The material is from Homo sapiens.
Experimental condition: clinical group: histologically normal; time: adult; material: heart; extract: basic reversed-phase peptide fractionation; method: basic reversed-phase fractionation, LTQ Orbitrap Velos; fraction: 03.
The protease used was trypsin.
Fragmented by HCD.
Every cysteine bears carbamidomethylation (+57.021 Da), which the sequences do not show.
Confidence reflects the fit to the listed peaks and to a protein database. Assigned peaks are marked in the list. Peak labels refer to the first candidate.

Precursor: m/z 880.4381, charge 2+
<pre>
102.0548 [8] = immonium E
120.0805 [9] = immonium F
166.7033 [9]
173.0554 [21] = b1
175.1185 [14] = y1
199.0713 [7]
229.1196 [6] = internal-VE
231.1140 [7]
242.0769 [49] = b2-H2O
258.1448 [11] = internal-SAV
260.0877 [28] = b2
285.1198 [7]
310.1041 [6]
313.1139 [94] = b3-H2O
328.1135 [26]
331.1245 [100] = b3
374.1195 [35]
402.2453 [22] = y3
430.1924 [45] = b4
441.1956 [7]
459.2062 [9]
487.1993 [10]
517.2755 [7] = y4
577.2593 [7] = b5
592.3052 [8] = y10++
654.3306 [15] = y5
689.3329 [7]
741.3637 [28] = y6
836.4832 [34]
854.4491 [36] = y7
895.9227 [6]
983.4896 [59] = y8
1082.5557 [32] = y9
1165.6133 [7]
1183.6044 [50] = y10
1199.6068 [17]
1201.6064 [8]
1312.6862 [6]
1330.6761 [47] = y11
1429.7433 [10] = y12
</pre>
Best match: [Carbamyl]-ESAVFTVELSHDNIR
Probability: 0.99
Mods: carbamylation on the N-terminus | Mass error: +4.5 ppm | Intensity explained: 77% | Cleavages seen: 13 of 14 | Species: Homo sapiens | Measured neutral mass: 1758.862 Da